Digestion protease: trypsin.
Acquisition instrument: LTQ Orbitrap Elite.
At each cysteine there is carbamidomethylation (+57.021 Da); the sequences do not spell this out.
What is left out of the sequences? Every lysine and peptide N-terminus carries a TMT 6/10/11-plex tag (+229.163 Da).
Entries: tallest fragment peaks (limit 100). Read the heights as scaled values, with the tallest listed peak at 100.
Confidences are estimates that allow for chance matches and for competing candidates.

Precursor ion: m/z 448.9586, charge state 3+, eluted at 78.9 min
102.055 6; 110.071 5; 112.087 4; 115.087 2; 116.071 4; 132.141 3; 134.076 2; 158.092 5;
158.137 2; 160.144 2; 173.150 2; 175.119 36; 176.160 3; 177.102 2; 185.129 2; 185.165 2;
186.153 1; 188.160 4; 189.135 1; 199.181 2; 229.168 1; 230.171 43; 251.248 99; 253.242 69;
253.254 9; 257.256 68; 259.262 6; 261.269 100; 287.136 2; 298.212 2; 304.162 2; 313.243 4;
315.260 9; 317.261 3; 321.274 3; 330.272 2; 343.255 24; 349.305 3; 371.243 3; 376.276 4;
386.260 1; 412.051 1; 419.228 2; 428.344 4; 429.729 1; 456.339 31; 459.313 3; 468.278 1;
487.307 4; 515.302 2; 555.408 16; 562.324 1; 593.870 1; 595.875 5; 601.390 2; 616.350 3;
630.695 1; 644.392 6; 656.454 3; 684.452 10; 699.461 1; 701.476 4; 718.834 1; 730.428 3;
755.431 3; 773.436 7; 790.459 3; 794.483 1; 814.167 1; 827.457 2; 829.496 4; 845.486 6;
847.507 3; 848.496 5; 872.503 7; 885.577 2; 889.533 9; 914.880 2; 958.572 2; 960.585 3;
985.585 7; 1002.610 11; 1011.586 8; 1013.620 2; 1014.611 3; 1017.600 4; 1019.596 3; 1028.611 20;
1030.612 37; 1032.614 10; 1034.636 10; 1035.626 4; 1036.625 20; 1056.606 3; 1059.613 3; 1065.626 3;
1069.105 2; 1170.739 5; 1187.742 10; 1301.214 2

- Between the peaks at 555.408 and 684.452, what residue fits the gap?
  That is a gap of 129.044, so it matches glutamate (E) (residue mass 129.043).

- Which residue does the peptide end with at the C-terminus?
  Arginine, R.

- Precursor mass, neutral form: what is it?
  The value is 1343.854 Da, the product of (m/z − 1.00728) and 3.

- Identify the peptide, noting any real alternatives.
  LLVEKER
Probability: 98%
Alternatives: none in contention

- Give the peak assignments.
  102.055,Imm-E
112.087,Imm-R-NH3
158.092,y1-NH3
175.119,y1
230.171,tag ion
287.136,y2-NH3
304.162,y2
315.260,a1
343.255,b1
428.344,a2
456.339,b2
555.408,b3
616.350,internal EKE
644.392,y3-NH3
656.454,a4
684.452,b4
699.461,internal LVEK
773.436,y4-NH3
790.459,y4
872.503,y5-NH3
889.533,y5
985.585,y6-NH3
1002.610,y6
1170.739,b6